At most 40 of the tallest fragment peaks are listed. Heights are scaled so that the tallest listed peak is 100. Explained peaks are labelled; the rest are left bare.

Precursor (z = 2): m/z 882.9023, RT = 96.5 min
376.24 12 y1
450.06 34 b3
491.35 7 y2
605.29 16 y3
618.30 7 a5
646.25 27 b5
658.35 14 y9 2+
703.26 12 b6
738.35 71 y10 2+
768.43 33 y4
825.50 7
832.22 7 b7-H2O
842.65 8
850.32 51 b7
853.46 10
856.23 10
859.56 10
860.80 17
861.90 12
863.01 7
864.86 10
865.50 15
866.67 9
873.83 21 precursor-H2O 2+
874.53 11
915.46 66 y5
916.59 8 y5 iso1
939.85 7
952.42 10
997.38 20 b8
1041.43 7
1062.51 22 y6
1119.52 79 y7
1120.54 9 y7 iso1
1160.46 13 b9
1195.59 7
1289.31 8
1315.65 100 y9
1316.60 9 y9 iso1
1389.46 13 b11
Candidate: C[Carbamidomethyl]EC[Carbamidomethyl]PVGFFYNDK[TMT6plex] [0.99]
Modified residues: carbamidomethylation on C1, carbamidomethylation on C3 and a TMT 6/10/11-plex tag on K12
Elemental formula: C76[13C]4H114N17[15N]O23S2
Precursor error: +2.8 ppm
Backbone bonds with an ion: 9 of 11
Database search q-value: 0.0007
From protein: Fibrillin-1 (FBN1, P35555)
Protein positions: 1791-1802
Protein's organism: Homo sapiens
Order not fixed by the main ion series: C1-E2, P4-V5

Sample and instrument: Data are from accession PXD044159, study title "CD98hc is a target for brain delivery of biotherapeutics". Origin (species): Homo sapiens. The enzyme used for digestion was trypsin. Acquisition: CID on Orbitrap Fusion. Fragment masses are of low resolution, good to about 0.5 m/z.